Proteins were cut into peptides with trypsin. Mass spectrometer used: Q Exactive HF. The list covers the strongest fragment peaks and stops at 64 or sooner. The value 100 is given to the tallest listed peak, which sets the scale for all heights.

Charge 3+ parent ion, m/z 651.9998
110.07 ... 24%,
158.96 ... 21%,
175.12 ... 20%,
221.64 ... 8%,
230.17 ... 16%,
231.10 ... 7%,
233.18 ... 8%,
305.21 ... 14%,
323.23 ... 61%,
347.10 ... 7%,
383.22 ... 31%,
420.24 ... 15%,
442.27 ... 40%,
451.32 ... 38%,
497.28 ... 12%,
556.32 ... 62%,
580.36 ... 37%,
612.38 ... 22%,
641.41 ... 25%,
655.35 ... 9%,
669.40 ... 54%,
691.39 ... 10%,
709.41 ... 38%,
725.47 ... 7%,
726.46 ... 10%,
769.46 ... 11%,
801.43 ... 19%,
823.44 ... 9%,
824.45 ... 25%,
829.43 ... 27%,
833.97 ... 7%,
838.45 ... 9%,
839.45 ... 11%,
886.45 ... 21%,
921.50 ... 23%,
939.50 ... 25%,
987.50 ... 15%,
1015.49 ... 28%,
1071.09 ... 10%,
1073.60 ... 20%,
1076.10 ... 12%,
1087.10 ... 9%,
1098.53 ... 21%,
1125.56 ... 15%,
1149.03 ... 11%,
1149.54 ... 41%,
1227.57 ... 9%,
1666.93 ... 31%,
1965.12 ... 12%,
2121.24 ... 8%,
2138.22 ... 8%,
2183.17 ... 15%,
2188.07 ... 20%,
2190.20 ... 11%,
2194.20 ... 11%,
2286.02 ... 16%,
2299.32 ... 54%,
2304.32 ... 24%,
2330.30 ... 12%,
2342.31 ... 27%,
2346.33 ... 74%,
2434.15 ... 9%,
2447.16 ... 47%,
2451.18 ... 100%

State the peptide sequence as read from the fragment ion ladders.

For precursor m/z 651.9998 and charge 3+: neutral mass 1952.978 Da.

Beginning at water plus a proton (19.018), read the y ions from the C-terminus:
y1 451.32: +432.30 = K(+304.21)
y2 580.36: +129.04 = E
y3 709.41: +129.05 = E
y4 838.45: +129.04 = E
y5 939.50: +101.05 = T
y? 1125.56: +186.06 = a gap (could be W, or A + D, or E + G, in either order)
From: last y ion; to: whole peptide (MH+); difference: 828.42 = a gap, not read here

In the b series, reading runs from the N-terminus and begins at a proton (1.007):
b1 442.27: +441.26 = H with the terminal +304.21
b2 556.32: +114.05 = N
b3 669.40: +113.08 = L/I
b4 829.43: +160.03 = C(+57.02)
b5 886.45: +57.02 = G
b6 1015.49: +129.04 = E

With a calculated mass of 1952.976 Da, [TMTpro]-HNLC[Carbamidomethyl]GETEEEK[TMTpro] is the matched peptide. These steps cannot tell L from I.

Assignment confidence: 0.99
Assignments:
- imm H, 110.07
- b(1) 2+, 221.64
- intact tag, 305.21
- internal C[Carbamidomethyl]GE, 347.10
- b(1), 442.27
- y(1), 451.32
- b(2), 556.32
- y(2), 580.36
- a(3), 641.41
- b(3), 669.40
- y(3)-H2O, 691.39
- y(3), 709.41
- a(4), 801.43
- b(4), 829.43
- y(4), 838.45
- b(5), 886.45
- y(5), 939.50
- a(6), 987.50
- b(6), 1015.49
- b(7)-H2O, 1098.53
- y(7), 1125.56
- b(8)-H2O, 1227.57